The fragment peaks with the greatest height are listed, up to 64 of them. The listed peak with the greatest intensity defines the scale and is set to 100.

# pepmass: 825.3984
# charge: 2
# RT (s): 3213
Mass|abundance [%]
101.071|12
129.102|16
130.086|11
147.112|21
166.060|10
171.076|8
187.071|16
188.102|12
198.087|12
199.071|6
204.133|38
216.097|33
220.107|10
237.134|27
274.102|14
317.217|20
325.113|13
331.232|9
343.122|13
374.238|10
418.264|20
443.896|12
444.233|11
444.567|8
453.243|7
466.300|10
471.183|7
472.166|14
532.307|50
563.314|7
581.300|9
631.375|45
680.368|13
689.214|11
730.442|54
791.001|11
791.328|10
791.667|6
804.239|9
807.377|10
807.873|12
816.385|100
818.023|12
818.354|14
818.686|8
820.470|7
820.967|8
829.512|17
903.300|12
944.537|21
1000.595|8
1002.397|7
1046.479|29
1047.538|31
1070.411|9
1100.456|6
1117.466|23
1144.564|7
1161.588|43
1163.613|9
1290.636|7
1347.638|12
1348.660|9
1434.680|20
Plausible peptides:
1) QSSGENCDVVVNTLGK	confident, 99%
PTMs: none
Chemical formula: C66H112N20O27S
Calculated monoisotopic mass: 1648.7726 Da
Share of listed intensity explained: 65%
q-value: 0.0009
Taxon: Homo sapiens
Precursor neutral mass: 1648.782 Da
Residues whose order the peaks leave open: Q1-S2, S3-G4
Assigned peaks:
- a1, 101.071
- y1-H2O, 129.102
- y1-NH3, 130.086
- y1, 147.112
- internal GE, 187.071
- a2, 188.102
- b2-H2O, 198.087
- b2-NH3, 199.071
- y2, 204.133
- b2, 216.097
- internal SGE, 274.102
- y3, 317.217
- b4-NH3, 343.122
- y4, 418.264
- b5-H2O, 471.183
- b5-NH3, 472.166
- y5, 532.307
- y11++, 581.300
- y6, 631.375
- b7-NH3, 689.214
- y7, 730.442
- b8-NH3, 804.239
- p-H2O++, 816.385
- y8, 829.512
- y9, 944.537
- y10, 1047.538
- b11-H2O, 1100.456
- y11-NH3, 1144.564
- y11, 1161.588
- y12, 1290.636
- y14, 1434.680

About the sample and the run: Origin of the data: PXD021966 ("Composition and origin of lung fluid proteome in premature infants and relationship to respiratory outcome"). The sample was taken from Homo sapiens. Protease: trypsin. Acquisition: HCD on Q Exactive.